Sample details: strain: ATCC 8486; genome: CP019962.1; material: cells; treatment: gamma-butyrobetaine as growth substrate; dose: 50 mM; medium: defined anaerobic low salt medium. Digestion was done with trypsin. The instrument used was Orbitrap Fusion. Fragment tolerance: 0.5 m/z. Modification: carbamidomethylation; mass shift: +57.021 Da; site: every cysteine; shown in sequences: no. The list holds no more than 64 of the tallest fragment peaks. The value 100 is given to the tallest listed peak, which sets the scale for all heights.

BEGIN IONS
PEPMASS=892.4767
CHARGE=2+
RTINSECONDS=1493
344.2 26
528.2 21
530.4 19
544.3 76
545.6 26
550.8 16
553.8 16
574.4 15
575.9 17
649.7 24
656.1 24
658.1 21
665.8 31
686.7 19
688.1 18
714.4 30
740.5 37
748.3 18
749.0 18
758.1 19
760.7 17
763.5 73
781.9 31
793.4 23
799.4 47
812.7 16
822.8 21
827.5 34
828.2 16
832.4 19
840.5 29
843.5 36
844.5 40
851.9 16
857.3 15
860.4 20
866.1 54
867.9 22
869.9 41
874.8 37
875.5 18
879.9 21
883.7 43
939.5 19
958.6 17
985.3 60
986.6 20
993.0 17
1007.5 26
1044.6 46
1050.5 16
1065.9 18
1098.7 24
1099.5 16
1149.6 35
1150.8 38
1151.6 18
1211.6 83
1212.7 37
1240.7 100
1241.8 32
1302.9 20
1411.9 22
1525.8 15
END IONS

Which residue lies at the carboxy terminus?
K (lysine).

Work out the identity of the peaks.
544.3 is y5 | 740.5 is y7 +PV | 827.5 is y8 +S | 1098.7 is y11 +ISA | 1211.6 is y12 +I | 656.1 is y13^2 +V | 1411.9 is y14 +T | 799.4 is b7 | 1044.6 is b10 +SAS | 1240.7 is b12 +PV | 939.5 is b9-H2O | 883.7 is parent-H2O^2 | 1099.5 is y11 13C | 1212.7 is y12 13C | 1241.8 is b12 13C

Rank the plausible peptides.
KEDTVIISASPVPGNEK
Match confidence: almost certain, 99%
Competing matches: -

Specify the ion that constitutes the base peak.
m/z 1240.7 represents b12, namely the first 12 residues (KEDTVIISASPV), charge 1+.

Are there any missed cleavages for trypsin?
Yes; the enzyme missed 1, after K1.